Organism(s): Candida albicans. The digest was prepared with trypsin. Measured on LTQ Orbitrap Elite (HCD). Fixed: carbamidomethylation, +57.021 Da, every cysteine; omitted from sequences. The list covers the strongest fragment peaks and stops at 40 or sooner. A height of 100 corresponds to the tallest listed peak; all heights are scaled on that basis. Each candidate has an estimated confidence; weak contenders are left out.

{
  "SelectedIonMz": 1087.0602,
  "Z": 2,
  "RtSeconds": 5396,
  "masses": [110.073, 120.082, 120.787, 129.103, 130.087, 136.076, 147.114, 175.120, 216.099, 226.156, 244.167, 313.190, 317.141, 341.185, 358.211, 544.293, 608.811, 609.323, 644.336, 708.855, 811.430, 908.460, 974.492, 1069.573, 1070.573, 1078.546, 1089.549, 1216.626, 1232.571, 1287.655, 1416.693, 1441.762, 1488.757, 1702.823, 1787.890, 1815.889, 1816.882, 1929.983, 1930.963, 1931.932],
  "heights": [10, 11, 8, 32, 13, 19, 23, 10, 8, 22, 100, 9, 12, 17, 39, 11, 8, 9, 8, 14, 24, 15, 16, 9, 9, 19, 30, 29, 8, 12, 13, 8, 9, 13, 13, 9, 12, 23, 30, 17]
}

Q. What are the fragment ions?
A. {"129.103": "y1-H2O", "130.087": "y1-NH3", "136.076": "imm. Y", "147.114": "y1", "216.099": "internal TN", "226.156": "y2-H2O", "244.167": "y2", "317.141": "b2", "341.185": "y3-NH3", "358.211": "y3", "544.293": "b9²⁺", "608.811": "b10²⁺", "644.336": "b11²⁺", "708.855": "b12²⁺", "811.430": "b7", "908.460": "b16²⁺", "974.492": "b8", "1069.573": "b9-H2O", "1070.573": "b9-H2O+i", "1078.546": "p-NH3²⁺", "1216.626": "b10", "1287.655": "b11", "1416.693": "b12", "1702.823": "b15", "1929.983": "b17"}

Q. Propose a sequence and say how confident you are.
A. RCPGQVIYLEAEATNINPK, 0.99

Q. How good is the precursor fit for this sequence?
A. Calculated m/z 1087.0571 implies an error of +2.8 ppm.